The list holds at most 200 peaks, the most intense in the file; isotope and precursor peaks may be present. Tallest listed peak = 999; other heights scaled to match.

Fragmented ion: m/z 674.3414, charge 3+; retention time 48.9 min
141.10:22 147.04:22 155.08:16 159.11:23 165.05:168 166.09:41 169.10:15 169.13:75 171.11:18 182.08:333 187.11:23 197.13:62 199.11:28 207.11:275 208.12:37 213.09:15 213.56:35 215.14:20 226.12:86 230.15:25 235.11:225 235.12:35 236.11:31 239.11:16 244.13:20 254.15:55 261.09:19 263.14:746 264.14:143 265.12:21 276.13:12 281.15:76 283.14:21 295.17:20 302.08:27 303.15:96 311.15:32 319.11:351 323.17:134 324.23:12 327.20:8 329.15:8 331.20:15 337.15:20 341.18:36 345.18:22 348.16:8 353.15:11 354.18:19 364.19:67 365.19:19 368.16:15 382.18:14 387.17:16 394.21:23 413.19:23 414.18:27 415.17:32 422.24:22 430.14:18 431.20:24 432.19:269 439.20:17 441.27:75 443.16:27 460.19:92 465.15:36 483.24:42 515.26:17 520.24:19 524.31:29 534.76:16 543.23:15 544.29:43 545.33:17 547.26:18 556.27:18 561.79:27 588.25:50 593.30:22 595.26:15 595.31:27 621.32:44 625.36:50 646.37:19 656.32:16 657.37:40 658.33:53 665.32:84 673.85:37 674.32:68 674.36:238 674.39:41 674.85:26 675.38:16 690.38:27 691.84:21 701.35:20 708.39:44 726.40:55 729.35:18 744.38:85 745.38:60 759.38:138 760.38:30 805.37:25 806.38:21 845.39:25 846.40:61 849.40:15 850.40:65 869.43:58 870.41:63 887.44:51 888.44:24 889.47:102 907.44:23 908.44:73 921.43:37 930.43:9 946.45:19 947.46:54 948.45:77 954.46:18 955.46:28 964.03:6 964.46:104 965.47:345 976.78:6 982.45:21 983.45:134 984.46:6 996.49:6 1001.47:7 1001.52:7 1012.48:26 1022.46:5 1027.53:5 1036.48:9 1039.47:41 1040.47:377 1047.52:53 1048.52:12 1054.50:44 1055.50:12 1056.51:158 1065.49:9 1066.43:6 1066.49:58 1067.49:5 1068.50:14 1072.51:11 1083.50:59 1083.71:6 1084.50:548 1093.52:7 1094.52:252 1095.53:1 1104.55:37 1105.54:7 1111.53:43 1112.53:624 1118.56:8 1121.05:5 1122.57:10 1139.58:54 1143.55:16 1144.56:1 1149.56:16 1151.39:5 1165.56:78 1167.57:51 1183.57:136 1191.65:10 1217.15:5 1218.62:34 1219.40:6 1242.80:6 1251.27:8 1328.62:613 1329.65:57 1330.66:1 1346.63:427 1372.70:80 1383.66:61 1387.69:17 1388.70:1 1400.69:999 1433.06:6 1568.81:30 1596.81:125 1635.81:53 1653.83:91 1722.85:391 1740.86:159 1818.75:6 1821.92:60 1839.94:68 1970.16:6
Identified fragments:
y1 +Y	182.08
y2 +V	281.15
y6	621.32
b3 +KES	345.18
b8	948.45
b9 +V	1047.52
b10 +G	1104.55
b12 +PQ	1329.65
b13 +A	1400.69
b15 +PV	1596.81
b16 +G	1653.83
b17 +S	1740.86
b18 +V	1839.94
y2-18	263.14
b9-18(2+)	515.26
b12-18(2+)	656.32
b13-17	1383.66
b13-18(2+)	691.84
b16-18	1635.81
b17-18	1722.85
b18-18	1821.92
a2	230.15
a13	1372.70
a15	1568.81
int VGS-18	226.12
int VGS	244.13
int VGP	254.15
int GPQ	283.14
int PVGS	341.18
int GPQA	354.18
int PQAP	394.21
int RFQD	547.26
y2-18 M+1	264.14
b9 M+1	1048.52
b10 M+1	1105.54
b12 M+1	1330.66
Top hit: KESGRFQDVGPQAPVGSVY, secure, 99%
Modifications: none
Formula: C89H137N25O29
Calculated mass: 2020.0014 Da
Bonds covered: 10 of 18
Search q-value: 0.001
From protein: Drebrin-like protein (DBNL, Q9UJU6)
Position in protein: 144-162
Species: Homo sapiens
Measured neutral mass: 2020.002 Da

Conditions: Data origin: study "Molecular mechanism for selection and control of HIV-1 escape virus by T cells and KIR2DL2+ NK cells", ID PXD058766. Organisms in this study: Homo sapiens and Human immunodeficiency virus 1. Peptides analyzed as is, no protease digest. Measured on Q Exactive HF.